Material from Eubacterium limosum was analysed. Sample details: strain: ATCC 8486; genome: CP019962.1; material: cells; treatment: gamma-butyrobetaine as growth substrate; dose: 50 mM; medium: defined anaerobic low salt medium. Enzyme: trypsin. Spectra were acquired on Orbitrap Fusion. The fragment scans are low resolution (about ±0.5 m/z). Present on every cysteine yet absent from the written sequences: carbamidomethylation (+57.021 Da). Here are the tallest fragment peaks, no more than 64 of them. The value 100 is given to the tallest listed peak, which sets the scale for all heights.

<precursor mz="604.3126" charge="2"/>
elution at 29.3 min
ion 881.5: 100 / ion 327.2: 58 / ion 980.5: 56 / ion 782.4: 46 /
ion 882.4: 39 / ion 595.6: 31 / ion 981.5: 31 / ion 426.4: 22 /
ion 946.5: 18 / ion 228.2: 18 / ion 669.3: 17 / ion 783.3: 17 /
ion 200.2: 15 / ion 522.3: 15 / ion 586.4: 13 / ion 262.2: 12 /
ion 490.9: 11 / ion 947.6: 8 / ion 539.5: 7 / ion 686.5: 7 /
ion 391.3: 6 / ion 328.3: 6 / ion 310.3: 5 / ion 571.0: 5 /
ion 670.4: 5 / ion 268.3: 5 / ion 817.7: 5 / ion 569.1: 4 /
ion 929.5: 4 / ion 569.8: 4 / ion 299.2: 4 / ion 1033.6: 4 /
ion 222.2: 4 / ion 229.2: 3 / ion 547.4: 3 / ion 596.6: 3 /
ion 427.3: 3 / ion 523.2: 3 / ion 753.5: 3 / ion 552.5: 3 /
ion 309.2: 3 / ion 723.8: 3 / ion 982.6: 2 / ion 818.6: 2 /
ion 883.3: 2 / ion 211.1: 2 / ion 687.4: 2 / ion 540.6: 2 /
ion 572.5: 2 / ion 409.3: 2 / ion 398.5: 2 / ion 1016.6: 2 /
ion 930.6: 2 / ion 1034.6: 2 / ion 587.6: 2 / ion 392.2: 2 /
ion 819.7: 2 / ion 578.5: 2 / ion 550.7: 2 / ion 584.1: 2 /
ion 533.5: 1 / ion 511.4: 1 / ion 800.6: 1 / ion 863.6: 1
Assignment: NLVVLM(ox)MESR
Conf.: probable
Alternatives: NLVVLMM(ox)ESR [unlikely]
Molecular formula: C50H90N14O16S2 | Calculated mass: 1206.6101 Da | Precursor mass error: +0.5 ppm | Cleavages seen: 9 of 9 | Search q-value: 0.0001
Assigned peaks (top candidate): 262.2 y2, 391.3 y3, 522.3 y4, 669.3 y5, 782.4 y6, 881.5 y7, 980.5 y8, 490.9 y8^2+, 547.4 y9^2+, 228.2 b2, 327.2 b3, 426.4 b4, 539.5 b5, 686.5 b6, 946.5 b8, 1033.6 b9, 211.1 b2-NH3, 309.2 b3-H2O, 310.3 b3-NH3, 409.3 b4-NH3, 929.5 b8-NH3, 1016.6 b9-NH3, 200.2 a2, 299.2 a3, 398.5 a4, 595.6 precursor-H2O^2+, 392.2 y3 13C, 427.3 b4 13C, 523.2 y4 13C, 540.6 b5 13C, 670.4 y5 13C, 687.4 b6 13C, 783.3 y6 13C, 882.4 y7 13C, 930.6 b8-NH3 13C, 947.6 b8 13C, 981.5 y8 13C, 1034.6 b9 13C